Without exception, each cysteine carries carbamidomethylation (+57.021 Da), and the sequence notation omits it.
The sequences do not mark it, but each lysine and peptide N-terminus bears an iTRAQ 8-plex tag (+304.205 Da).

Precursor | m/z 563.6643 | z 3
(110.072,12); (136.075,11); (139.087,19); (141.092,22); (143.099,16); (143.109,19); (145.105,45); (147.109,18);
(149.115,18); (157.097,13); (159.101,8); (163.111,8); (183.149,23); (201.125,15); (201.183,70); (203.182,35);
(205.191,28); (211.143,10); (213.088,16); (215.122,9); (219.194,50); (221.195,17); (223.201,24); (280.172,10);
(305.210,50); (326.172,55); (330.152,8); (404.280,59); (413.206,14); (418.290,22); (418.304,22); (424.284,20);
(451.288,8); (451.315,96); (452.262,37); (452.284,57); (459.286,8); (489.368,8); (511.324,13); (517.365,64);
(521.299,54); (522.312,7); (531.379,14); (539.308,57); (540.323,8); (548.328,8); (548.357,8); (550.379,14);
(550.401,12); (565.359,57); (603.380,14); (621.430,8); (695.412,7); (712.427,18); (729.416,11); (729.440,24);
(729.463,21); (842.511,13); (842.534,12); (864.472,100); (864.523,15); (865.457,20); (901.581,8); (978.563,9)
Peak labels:
y1 +K	451.32
y2 +N	565.36
y3 +F	712.43
b1 +F	452.28
b2 +S	539.31
b5 +PLD	864.47
y2-NH3	548.33
b2-H2O	521.30
a1	424.28
internal-PLD	326.17
whole tag	305.21
ID: FSPLDLFNK (0.99)
Mods: only the fixed ones
Formula: C66[13C]14H125N17[15N]2O20
Calculated monoisotopic mass: 1687.9759 Da
Precursor mass error: -2.8 ppm
Explained intensity: 36%
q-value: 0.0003
Source protein: Dual specificity phosphatase 11 (DUSP11, A0ABI7XIA1)
Taxon: Felis catus

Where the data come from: Source species: Felis catus. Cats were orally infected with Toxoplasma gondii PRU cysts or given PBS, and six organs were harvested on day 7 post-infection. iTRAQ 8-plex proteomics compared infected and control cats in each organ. Digestion enzyme: trypsin. Source instrument: TripleTOF 5600.